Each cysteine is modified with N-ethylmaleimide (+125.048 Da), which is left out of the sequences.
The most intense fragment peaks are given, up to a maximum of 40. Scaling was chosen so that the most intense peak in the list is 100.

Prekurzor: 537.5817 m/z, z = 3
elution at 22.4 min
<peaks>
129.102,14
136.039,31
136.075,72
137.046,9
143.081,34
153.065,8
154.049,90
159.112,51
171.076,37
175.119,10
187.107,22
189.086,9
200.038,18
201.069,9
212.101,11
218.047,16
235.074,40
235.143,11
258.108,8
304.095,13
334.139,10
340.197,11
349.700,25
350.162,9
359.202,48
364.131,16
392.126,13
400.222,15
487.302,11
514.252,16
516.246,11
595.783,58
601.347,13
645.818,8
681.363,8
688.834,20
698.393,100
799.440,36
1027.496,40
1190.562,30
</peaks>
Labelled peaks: 175.119 y1 +R, 359.202 y3 +PS, 487.302 y4 +K, 698.393 y6 +PN, 349.700 y6^2, 799.440 y7 +T, 400.222 y7^2, 1027.496 y8 +C, 514.252 y8^2, 1190.562 y9 +Y, 595.783 y9^2, 688.834 y11^2 +SV, 235.074 b2 +SM[+15.9949], 681.363 y6-NH3, 171.076 b2-CH4SO, 258.108 b3-CH4SO, 304.095 b3-H2O, 516.246 prec-CH4SO^3, 159.112 int. SV-CO, 187.107 int. SV, 212.101 int. PN, 340.197 int. PNK, 364.131 int. YC-CO, 392.126 int. YC, 136.075 imm. Y
Hits:
1. SM[+15.9949]SVYCTPNKPSR (confidence 0.99)
Chemical formula: C67H107N19O23S2 | Monoisotopic mass: 1609.7229 Da | Error: +0.3 ppm | Intensity explained: 71% | Cleavages seen: 8 of 12 | Neutral mass: 1609.723 Da | Residues whose order the peaks leave open: S1-M2, S3-V4, P8-N9, P11-S12

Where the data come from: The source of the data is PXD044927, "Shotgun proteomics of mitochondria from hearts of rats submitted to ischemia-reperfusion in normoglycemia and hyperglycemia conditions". The sample was prepared from Rattus norvegicus. Sample conditions: material: cardiac mitochondria; treatment: ex vivo ischemia-reperfusion; medium: hyperglycemic Krebs-Henseleit buffer. Enzyme used for proteolysis: trypsin. Instrument = Q Exactive HF.